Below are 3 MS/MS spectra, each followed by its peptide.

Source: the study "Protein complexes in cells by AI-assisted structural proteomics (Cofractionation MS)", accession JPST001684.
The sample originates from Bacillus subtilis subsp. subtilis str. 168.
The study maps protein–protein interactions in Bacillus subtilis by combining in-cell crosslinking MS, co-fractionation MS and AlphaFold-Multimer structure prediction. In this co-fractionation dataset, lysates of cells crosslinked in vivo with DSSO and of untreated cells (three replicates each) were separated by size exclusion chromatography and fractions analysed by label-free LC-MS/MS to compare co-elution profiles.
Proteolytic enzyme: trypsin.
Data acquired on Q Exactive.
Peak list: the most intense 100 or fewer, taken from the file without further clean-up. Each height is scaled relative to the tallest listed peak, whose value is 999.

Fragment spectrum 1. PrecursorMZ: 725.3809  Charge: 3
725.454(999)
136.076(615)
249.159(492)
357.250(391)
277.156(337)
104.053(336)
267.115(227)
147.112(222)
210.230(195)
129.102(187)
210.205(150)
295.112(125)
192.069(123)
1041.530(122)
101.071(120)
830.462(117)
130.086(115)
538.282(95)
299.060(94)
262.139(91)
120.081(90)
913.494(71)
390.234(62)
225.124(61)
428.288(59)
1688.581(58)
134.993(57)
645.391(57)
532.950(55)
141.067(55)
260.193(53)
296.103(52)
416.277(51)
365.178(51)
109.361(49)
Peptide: LYIISHADQMTANAANSLLK (90%)
Theoretical neutral mass: 2173.1201 Da
Precursor error: +0.3 ppm
Matched intensity: 48%
Fragment ions: 101.07 [immonium Q] | 104.05 [immonium M] | 129.10 [y1-H2O] | 130.09 [y1-NH3] | 136.08 [immonium Y] | 147.11 [y1] | 249.16 [a2] | 260.19 [y2] | 277.16 [b2] | 390.23 [b3] | 645.39 [y6] | 830.46 [y8] | 913.49 [b8] | 1041.53 [b9]

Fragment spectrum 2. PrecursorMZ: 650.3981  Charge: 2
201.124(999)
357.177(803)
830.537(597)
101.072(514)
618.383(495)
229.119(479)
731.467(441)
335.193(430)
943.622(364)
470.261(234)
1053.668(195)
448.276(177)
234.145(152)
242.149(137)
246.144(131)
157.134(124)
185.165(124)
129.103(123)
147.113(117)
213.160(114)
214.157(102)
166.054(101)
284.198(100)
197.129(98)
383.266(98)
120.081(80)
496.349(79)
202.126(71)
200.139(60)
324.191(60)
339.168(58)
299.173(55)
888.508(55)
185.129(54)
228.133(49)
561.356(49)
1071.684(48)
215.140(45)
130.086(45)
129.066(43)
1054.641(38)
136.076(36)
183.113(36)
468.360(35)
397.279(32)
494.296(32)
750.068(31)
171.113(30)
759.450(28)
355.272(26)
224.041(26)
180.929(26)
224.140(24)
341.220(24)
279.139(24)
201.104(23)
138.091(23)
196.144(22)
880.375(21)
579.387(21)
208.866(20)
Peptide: DLQIVLGLITSK (99%)
Theoretical neutral mass: 1298.7810 Da
Precursor error: +0.5 ppm
Matched intensity: 84%
Fragment ions: 101.07 [immonium Q] | 129.10 [y1-H2O] | 130.09 [y1-NH3] | 147.11 [y1] | 171.11 [int LG] | 185.17 [int IV-CO] | 197.13 [int IT-H2O] | 201.12 [a2] | 202.13 [a2 isotope] | 213.16 [int IV] | 214.16 [int LQ-CO] | 215.14 [int IT] | 229.12 [b2] | 234.15 [y2] | 242.15 [int LQ] | 284.20 [int LGL] | 335.19 [y3] | 339.17 [b3-H2O] | 341.22 [int QIV] | 357.18 [b3] | 383.27 [int IVLG] | 397.28 [int LGLI] | 448.28 [y4] | 470.26 [b4] | 561.36 [y5] | 618.38 [y6] | 731.47 [y7] | 830.54 [y8] | 943.62 [y9] | 1053.67 [y10-H2O] | 1071.68 [y10]

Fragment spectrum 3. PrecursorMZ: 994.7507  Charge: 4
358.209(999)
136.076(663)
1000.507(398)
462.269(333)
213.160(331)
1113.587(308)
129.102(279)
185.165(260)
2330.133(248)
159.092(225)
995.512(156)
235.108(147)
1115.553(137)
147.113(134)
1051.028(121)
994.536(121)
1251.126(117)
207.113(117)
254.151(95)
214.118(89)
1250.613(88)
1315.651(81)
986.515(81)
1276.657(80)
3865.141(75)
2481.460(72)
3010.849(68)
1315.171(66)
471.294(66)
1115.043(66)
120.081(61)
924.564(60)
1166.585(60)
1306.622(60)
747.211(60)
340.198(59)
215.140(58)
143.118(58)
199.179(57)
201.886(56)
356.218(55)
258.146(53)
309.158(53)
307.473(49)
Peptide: VGLKTEEGWIYAEGLTEYTVDEENRLLMAGHLPGGK (90%)
Theoretical neutral mass: 3974.9724 Da
Precursor error: +0.3 ppm
Matched intensity: 62%
Fragment ions: 129.10 [a2] | 136.08 [immonium Y] | 147.11 [y1] | 159.09 [immonium W] | 207.11 [int YA-CO] | 215.14 [int LT] | 235.11 [int YA] | 340.20 [y4-H2O] | 358.21 [y4] | 471.29 [y5] | 1000.51 [b9] | 1113.59 [b10] | 1115.04 [y20 2+] | 1115.55 [y20 2+ isotope] | 1250.61 [y23 2+] | 1276.66 [b11] | 1306.62 [y24-NH3 2+] | 1315.17 [y24 2+] | 2330.13 [y21]